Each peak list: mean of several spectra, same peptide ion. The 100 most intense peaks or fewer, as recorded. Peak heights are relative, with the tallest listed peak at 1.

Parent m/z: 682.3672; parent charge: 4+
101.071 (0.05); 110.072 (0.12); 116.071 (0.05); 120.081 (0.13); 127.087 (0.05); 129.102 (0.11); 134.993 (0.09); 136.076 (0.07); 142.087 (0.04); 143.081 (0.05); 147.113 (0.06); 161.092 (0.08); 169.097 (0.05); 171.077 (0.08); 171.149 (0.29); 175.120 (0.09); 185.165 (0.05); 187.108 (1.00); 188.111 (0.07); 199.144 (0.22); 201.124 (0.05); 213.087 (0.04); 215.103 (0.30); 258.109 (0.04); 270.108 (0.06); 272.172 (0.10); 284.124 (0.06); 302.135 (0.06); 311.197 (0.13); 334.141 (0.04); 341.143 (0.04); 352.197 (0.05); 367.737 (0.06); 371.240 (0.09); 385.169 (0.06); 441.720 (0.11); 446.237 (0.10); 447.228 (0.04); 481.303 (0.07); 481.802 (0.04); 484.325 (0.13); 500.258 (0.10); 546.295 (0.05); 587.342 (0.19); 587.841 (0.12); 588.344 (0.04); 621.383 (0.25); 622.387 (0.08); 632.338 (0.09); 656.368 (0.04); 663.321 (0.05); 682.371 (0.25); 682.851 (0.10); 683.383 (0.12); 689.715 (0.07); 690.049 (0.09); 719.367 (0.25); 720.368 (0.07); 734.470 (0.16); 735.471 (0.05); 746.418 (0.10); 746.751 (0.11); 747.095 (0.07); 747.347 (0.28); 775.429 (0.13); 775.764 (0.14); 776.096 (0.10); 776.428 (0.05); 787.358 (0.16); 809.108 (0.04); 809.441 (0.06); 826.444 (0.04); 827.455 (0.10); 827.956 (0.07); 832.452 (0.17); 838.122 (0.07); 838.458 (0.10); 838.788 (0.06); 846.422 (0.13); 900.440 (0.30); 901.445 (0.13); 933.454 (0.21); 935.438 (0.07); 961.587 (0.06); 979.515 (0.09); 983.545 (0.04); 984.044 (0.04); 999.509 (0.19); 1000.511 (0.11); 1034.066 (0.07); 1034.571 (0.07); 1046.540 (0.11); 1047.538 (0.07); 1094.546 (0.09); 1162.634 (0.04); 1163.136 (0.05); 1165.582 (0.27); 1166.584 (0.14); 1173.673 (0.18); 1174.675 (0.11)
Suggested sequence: DVSTSGLTAQLHETLPDGAVIHIVPR
Conf.: 0.99
PTMs: none | Elemental formula: C119H196N34O39 | Theoretical neutral mass: 2725.4399 Da | Intensity explained: 52%
Labelled peaks: y(1) at 175.12, y(2) at 272.17, y(3) at 371.24, y(4) at 484.33, y(5) at 621.38, y(5)^2+ at 311.20, y(6) at 734.47, y(6)^2+ at 367.74, y(9) at 961.59, y(9)^2+ at 481.30, y(11) at 1173.67, y(11)^2+ at 587.34, y(15)^2+ at 827.46, y(18)^2+ at 983.55, y(19)^2+ at 1034.07, y(19)^3+ at 689.72, y(21)^3+ at 746.42, y(22)^2+ at 1162.63, y(22)^3+ at 775.43, y(23)^3+ at 809.11, y(24)^3+ at 838.12, b(2) at 215.10, b(3) at 302.14, b(3)-H2O at 284.12, b(4)-H2O at 385.17, a(2) at 187.11, prec^4+ at 682.37, int PD at 213.09, int PDG at 270.11, int PDGA at 341.14, immonium Q at 101.07, immonium H at 110.07, a(2) 13C at 188.11, y(9)^2+ 13C at 481.80, y(11)^2+ 13C at 587.84, y(11)^2+ 13C2 at 588.34, y(5) 13C at 622.39, y(19)^3+ 13C at 690.05, y(6) 13C at 735.47, y(21)^3+ 13C at 746.75, y(21)^3+ 13C2 at 747.10, y(22)^3+ 13C at 775.76, y(22)^3+ 13C2 at 776.10, y(22)^3+ 13C3 at 776.43, y(23)^3+ 13C at 809.44, y(15)^2+ 13C at 827.96, y(24)^3+ 13C at 838.46, y(24)^3+ 13C2 at 838.79, y(18)^2+ 13C at 984.04, y(19)^2+ 13C at 1034.57, y(22)^2+ 13C at 1163.14, y(11) 13C at 1174.68

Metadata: In terms of species, the sample is from Escherichia coli. Precursors were fragmented using HCD.